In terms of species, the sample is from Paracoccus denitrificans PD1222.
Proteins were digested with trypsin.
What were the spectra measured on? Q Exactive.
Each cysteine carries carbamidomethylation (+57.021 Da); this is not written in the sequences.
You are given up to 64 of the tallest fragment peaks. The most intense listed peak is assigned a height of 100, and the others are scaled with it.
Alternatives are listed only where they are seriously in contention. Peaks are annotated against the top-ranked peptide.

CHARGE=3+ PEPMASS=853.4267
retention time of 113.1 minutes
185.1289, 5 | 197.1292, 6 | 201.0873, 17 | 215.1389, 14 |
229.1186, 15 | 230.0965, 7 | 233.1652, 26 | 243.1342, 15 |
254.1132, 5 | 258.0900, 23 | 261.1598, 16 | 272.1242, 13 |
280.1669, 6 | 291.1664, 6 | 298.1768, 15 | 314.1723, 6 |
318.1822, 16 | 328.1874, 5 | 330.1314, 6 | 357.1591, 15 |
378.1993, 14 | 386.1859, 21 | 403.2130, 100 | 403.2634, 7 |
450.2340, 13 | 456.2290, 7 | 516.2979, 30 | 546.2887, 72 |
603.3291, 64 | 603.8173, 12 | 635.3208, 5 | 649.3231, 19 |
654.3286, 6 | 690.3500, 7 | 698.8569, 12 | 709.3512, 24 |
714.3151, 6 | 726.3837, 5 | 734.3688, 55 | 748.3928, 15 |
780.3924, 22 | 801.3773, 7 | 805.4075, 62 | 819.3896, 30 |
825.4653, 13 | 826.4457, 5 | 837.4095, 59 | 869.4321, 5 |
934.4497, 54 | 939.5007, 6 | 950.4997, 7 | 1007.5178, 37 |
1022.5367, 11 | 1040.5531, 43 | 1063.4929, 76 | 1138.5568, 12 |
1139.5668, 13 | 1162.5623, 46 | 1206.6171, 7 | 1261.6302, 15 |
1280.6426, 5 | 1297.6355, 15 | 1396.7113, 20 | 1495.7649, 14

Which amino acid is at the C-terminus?
R, that is, arginine.

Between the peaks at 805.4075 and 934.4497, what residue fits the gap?
The interval measures 129.0422 and matches glutamate (E), residue mass 129.0426.

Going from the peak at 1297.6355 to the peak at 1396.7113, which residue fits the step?
It works out to 99.0758, which fits valine (V) (residue mass 99.0684).

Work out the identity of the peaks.
y3 +PMR: 403.2130
y4 +I: 516.2979
y5 +S: 603.3291
y6 +M: 734.3688
y7 +A: 805.4075
y8 +E: 934.4497
y9 +E: 1063.4929
y10 +V: 1162.5623
y11 +V: 1261.6302
b2 +LF: 261.1598
b3 +G: 318.1822
b8: 825.4653
b9 +N: 939.5007
b10 +T: 1040.5531
b12 +PC: 1297.6355
b12^2+: 649.3231
b13 +V: 1396.7113
b13^2+: 698.8569
b14 +V: 1495.7649
b14^2+: 748.3928
y3-NH3: 386.1859
y14-H2O^2+: 801.3773
b10-H2O: 1022.5367
b13-NH3^2+: 690.3500
a2: 233.1652
LT-H2O internal: 197.1292
EA internal: 201.0873
LT internal: 215.1389
VE internal: 229.1186
PC-CO internal: 230.0965
PC internal: 258.0900
SIP-H2O internal: 280.1669
SIP internal: 298.1768
VVE internal: 328.1874
EEA internal: 330.1314
PCV internal: 357.1591
PCVV internal: 456.2290
PCVVEE internal: 714.3151

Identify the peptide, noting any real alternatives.
* LFGLTGHVNTPCVVEEAMSIPMR (prob. 99%)

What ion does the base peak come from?
The m/z 403.2130 peak is y3, meaning the last 3 residues (PMR), charge 1+.

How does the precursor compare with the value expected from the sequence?
+3.6 ppm, based on a calculated m/z of 853.4237.

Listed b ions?
b2, b3, b8, b9, b10, b12, b13 and b14.